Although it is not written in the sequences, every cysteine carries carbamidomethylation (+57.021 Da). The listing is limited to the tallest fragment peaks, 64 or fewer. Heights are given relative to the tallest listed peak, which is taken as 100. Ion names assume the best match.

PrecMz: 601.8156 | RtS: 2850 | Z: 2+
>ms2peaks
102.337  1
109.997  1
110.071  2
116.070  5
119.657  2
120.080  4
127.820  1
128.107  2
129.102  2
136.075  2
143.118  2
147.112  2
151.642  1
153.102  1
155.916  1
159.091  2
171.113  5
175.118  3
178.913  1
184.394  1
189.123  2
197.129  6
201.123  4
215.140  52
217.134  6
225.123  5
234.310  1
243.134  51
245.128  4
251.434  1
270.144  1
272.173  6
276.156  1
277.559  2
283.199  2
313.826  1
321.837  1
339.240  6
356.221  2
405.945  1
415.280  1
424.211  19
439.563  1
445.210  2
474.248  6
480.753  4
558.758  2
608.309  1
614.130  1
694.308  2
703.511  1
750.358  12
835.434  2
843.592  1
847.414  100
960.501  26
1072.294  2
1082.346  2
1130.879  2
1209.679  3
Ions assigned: [(175.118, "y1"), (272.173, "y2"), (474.248, "y4"), (750.358, "y6"), (847.414, "y7"), (424.211, "y7++"), (960.501, "y8"), (480.753, "y8++"), (243.134, "b2"), (356.221, "b3"), (225.123, "b2-H2O"), (116.070, "a1"), (215.140, "a2"), (217.134, "int(PF-CO)"), (245.128, "int(PF)"), (445.210, "int(PFEA)"), (120.080, "immonium F")]
Best match: [Acetyl]-TVLPFEAMPR, probability 99%
Mods: acetylation on the N-terminus | Elemental formula: C55H87N13O15S | Mass error: +0.1 ppm | Intensity explained: 79% | Cleavages seen: 6 of 9 | Protein: Cytochrome P450 11B1, mitochondrial (CYP11B1, P15538) | Protein positions: 34-43 | Order not shown by the fragments: T1-V2, F5-E6, A7-M8

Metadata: Organism of origin: Homo sapiens. For digestion, trypsin was used. Fragmented by HCD.